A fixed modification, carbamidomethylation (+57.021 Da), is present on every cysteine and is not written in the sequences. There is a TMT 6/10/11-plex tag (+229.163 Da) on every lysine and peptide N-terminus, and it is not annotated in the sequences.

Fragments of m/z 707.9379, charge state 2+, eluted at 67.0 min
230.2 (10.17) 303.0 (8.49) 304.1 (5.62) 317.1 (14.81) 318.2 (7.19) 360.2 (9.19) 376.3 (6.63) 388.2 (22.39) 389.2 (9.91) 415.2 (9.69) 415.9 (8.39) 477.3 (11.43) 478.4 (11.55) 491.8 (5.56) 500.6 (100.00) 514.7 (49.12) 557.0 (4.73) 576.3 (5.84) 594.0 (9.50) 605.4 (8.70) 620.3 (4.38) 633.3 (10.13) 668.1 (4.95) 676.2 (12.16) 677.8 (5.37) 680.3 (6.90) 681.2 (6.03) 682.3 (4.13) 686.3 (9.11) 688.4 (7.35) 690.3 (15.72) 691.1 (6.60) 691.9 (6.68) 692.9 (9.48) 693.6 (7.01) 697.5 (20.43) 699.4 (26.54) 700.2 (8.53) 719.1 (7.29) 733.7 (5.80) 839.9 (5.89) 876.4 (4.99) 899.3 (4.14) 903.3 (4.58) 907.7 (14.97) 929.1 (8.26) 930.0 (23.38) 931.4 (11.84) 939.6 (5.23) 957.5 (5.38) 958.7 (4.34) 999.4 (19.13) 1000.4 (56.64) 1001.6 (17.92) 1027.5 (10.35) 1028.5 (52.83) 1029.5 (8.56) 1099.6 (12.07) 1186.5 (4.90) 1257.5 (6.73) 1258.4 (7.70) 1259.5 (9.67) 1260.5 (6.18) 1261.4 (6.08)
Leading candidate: SAPPGSLVTK
Match confidence: highly likely, 95%
Runners-up: none found
Calculated monoisotopic mass: 1413.8597 Da | Precursor error: +1.1 ppm | Explained intensity: 16% | Bond coverage: 5 of 9 | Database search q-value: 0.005 | Residues whose order the peaks leave open: P3-L7
Fragment annotation:
230.2 (10.17) [?] 303.0 (8.49) [?] 304.1 (5.62) [?] 317.1 (14.81) [b1] 318.2 (7.19) [?] 360.2 (9.19) [a2] 376.3 (6.63) [y1] 388.2 (22.39) [b2] 389.2 (9.91) [?] 415.2 (9.69) [?] 415.9 (8.39) [?] 477.3 (11.43) [y2] 478.4 (11.55) [?] 491.8 (5.56) [?] 500.6 (100.00) [?] 514.7 (49.12) [y8²⁺] 557.0 (4.73) [?] 576.3 (5.84) [y3] 594.0 (9.50) [?] 605.4 (8.70) [?] 620.3 (4.38) [?] 633.3 (10.13) [?] 668.1 (4.95) [?] 676.2 (12.16) [?] 677.8 (5.37) [?] 680.3 (6.90) [?] 681.2 (6.03) [?] 682.3 (4.13) [?] 686.3 (9.11) [?] 688.4 (7.35) [?] 690.3 (15.72) [?] 691.1 (6.60) [?] 691.9 (6.68) [?] 692.9 (9.48) [?] 693.6 (7.01) [?] 697.5 (20.43) [?] 699.4 (26.54) [?] 700.2 (8.53) [?] 719.1 (7.29) [?] 733.7 (5.80) [?] 839.9 (5.89) [?] 876.4 (4.99) [?] 899.3 (4.14) [?] 903.3 (4.58) [?] 907.7 (14.97) [?] 929.1 (8.26) [?] 930.0 (23.38) [?] 931.4 (11.84) [?] 939.6 (5.23) [?] 957.5 (5.38) [?] 958.7 (4.34) [?] 999.4 (19.13) [?] 1000.4 (56.64) [?] 1001.6 (17.92) [?] 1027.5 (10.35) [y8] 1028.5 (52.83) [?] 1029.5 (8.56) [?] 1099.6 (12.07) [?] 1186.5 (4.90) [?] 1257.5 (6.73) [?] 1258.4 (7.70) [?] 1259.5 (9.67) [?] 1260.5 (6.18) [?] 1261.4 (6.08) [?]

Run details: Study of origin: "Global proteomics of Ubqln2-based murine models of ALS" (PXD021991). Species in the dataset: Homo sapiens and Mus musculus. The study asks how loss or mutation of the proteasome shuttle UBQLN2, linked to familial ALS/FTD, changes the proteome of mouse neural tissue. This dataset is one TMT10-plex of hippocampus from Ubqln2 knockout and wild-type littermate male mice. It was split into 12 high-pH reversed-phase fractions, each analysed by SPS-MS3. Experimental condition: material: hippocampus; tmt channels: Ubqln2 knockout and wild type littermates mixed; method: TMT10-plex SPS-MS3, Orbitrap Fusion; fraction: 10. Protein cleavage by trypsin. Spectra were acquired by CID fragmentation. Fragment masses are of low resolution, good to about 0.5 m/z.